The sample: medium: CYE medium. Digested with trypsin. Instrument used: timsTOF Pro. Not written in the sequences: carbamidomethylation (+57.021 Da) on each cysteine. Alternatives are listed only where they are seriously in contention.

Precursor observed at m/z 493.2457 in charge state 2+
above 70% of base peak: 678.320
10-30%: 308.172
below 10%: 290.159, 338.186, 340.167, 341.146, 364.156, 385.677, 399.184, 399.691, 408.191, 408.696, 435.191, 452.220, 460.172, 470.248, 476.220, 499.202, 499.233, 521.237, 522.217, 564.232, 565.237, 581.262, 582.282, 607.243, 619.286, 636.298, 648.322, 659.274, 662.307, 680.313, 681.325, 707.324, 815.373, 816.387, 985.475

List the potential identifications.
GIHPENYR - 99%

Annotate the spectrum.
| m/z | ion |
|---|---|
| 678.320 | y5+ |
| 308.172 | b3+ |
| 452.220 | y3+ |
| 408.191 | y6++ |
| 290.159 | b3-H2O+ |
| 435.191 | y3-NH3+ |
| 399.184 | y6-H2O++ |
| 815.373 | y6+ |
| 338.186 | y2+ |
| 581.262 | y4+ |
| 341.146 | PEN internal |
| 564.232 | y4-NH3+ |
| 648.322 | b6+ |

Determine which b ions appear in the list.
b3 and b6.

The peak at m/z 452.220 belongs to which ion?
m/z 452.220, ion y3+, the last 3 residues (NYR), charge 1+.

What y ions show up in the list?
y2, y3, y4, y5 and y6.

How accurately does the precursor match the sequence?
-0.9 ppm, based on a calculated m/z of 493.2461.